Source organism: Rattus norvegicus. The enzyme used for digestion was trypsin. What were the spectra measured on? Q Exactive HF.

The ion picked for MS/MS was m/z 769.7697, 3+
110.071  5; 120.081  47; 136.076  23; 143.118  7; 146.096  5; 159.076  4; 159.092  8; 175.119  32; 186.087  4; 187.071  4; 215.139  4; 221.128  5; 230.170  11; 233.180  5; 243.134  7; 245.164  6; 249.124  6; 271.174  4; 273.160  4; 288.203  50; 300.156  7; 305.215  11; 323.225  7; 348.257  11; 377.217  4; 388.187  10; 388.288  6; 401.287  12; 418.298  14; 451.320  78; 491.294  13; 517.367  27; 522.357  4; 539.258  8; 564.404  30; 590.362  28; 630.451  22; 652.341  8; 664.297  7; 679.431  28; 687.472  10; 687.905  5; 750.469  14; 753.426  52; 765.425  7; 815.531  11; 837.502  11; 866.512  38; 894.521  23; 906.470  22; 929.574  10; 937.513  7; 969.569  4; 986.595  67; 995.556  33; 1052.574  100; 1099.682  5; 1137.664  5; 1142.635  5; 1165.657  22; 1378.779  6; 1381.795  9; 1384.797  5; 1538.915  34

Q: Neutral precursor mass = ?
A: (m/z − 1.00728) × 3 = 2306.287 Da.

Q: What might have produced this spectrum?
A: [TMTpro]-WVYLEGIFTGSADIK[TMTpro] 0.99

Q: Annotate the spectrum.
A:
m/z 451.320: y1 +K[TMTpro]
m/z 564.404: y2 +I
m/z 679.431: y3 +D
m/z 750.469: y4 +A
m/z 837.502: y5 +S
m/z 894.521: y6 +G
m/z 1142.635: y8 +FT
m/z 491.294: b1 +[TMTpro]-W
m/z 590.362: b2 +V
m/z 753.426: b3 +Y
m/z 866.512: b4 +L
m/z 995.556: b5 +E
m/z 1052.574: b6 +G
m/z 1165.657: b7 +I
m/z 1137.664: a7
m/z 159.076: internal-TG
m/z 187.071: internal-EG
m/z 215.139: internal-LE-CO
m/z 221.128: internal-FT-CO
m/z 243.134: internal-LE
m/z 249.124: internal-FT
m/z 300.156: internal-LEG
m/z 120.081: Imm-F
m/z 136.076: Imm-Y
m/z 159.092: Imm-W
m/z 305.215: whole tag

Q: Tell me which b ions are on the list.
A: b1, b2, b3, b4, b5, b6 and b7.

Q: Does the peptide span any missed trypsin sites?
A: Zero.

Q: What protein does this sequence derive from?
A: Cytoplasmic dynein 1 heavy chain 1 (Dync1h1, P38650), residues 1542 to 1556; it is shared, with other genes numbering 1.

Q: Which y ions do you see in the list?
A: y1, y2, y3, y4, y5, y6 and y8.